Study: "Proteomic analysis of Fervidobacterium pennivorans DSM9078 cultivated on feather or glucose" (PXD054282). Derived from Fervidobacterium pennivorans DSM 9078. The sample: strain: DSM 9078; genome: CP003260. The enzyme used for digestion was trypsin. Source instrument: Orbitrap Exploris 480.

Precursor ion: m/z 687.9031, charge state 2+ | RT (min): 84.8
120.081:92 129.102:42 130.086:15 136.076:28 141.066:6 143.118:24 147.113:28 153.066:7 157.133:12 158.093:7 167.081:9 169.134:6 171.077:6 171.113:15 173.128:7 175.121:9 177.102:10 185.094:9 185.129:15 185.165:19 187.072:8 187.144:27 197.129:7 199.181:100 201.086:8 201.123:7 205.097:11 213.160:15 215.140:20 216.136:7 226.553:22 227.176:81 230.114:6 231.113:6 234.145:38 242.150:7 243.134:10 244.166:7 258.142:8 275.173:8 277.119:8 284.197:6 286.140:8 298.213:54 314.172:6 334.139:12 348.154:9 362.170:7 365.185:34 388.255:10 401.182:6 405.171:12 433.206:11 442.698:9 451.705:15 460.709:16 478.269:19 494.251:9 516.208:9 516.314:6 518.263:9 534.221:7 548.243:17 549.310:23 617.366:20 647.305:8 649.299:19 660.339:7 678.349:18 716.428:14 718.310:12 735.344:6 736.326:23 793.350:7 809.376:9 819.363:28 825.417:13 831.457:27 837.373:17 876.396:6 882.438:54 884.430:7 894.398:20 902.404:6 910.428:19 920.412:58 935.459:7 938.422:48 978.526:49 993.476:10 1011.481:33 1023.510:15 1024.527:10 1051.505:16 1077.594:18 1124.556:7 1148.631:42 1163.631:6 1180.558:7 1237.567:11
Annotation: 120.08 (immonium F); 129.10 (y1-18); 130.09 (y1-17); 147.11 (y1); 199.18 (a2); 227.18 (b2); 258.14 (y2-17); 275.17 (y2); 284.20 (IAV internal); 298.21 (b3); 362.17 (VFD internal); 388.26 (y3); 433.21 (AVFD internal); 516.31 (y4); 617.37 (y5); 716.43 (y6); 831.46 (y7); 978.53 (y8); 1077.59 (y9); 1148.63 (y10)
What it could be: {"LIAVFDVTQLQK": 0.99}
Elemental formula: C64H107N15O18 | Intensity explained: 36% | Backbone bonds with an ion: 10 of 11 | Taxon: Fervidobacterium pennivorans | Precursor neutral mass: 1373.792 Da | Order taken from the database: none